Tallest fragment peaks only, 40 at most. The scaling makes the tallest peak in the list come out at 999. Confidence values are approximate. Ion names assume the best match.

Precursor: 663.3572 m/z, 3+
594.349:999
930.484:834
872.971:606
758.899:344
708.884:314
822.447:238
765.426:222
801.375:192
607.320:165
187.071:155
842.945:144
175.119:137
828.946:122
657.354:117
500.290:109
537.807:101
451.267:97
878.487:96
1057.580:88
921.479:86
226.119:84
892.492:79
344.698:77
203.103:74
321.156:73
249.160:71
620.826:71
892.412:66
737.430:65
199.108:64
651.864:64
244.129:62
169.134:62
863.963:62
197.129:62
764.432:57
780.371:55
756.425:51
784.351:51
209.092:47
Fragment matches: {"175.119": "y1 +R", "451.267": "y3 +IY", "764.432": "y6 +ALE", "537.807": "y9++ +GPR", "594.349": "y10++ +L", "651.864": "y11++ +D", "708.884": "y12++ +N", "765.426": "y13++ +L", "822.447": "y14++ +N", "872.971": "y15++ +T", "930.484": "y16++ +D", "244.129": "b2 +KD", "801.375": "b7", "321.156": "y2-NH3", "500.290": "y8-H2O++", "1057.580": "y9-NH3", "756.425": "y13-H2O++", "863.963": "y15-H2O++", "921.479": "y16-H2O++", "226.119": "b2-H2O", "784.351": "b7-NH3", "657.354": "p-H2O+++"}
Candidate: KDTNLNDLGPRALEIYR
Confidence: confident, 99%
Elemental formula: C86H142N26O28
Monoisotopic mass: 1987.0487 Da
Precursor error: +0.5 ppm
Bonds covered: 11 of 16
Source protein: Disintegrin and metalloproteinase domain-containing protein 8 (Adam8, Q05910)
Residues: 167-183
Measured neutral mass: 1987.050 Da

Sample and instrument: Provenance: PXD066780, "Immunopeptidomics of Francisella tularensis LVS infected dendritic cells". Sample preparation did not include digestion with a protease. MS instrument: Q Exactive.